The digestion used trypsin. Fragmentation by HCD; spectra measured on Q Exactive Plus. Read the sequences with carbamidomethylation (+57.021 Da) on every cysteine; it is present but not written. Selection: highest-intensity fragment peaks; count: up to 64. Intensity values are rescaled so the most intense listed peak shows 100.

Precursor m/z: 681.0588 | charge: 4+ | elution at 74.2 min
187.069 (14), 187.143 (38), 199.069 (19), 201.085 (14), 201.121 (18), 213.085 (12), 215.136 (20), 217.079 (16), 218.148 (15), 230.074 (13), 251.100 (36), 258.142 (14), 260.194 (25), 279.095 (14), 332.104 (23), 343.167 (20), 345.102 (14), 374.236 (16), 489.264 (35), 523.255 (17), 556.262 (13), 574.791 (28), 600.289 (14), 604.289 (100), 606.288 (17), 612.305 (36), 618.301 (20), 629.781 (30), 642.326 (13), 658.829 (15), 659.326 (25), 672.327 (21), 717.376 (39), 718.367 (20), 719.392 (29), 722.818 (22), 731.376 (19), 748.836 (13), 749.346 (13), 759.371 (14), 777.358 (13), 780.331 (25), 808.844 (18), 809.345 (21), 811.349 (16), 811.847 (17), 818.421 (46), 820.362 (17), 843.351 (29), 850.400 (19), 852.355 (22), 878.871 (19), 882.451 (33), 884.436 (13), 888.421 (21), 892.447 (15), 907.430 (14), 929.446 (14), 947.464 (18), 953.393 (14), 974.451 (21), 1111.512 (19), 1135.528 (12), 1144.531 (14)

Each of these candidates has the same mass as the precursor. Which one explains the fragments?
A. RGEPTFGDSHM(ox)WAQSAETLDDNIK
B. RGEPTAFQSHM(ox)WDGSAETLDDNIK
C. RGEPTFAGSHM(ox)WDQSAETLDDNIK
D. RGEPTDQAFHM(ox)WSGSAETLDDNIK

Option B. For the b and y ions, the match counts are 10 for A, 18 for B, 11 for C and 11 for D.

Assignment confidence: 0.99
Interpreted peaks:
* 187.07 = internal GE
* 187.14 = internal TL-CO
* 201.09 = internal AE
* 215.14 = internal TL
* 230.07 = internal DN
* 260.19 = y2
* 343.17 = b3
* 345.10 = internal DDN
* 374.24 = y3
* 489.26 = y4
* 523.26 = b5-H2O
* 556.26 = b10²⁺
* 604.29 = y5
* 612.31 = b6
* 629.78 = b11²⁺
* 717.38 = y6
* 722.82 = b12²⁺
* 731.38 = a7
* 759.37 = b7
* 780.33 = b13²⁺
* 808.84 = b14²⁺
* 809.35 = b14²⁺ 13C
* 818.42 = y7
* 843.35 = b15-H2O²⁺
* 852.36 = b15²⁺
* 878.87 = b16-H2O²⁺
* 929.45 = y8-H2O
* 947.46 = y8
* 974.45 = b9
* 1111.51 = b10
* 1144.53 = y11-H2O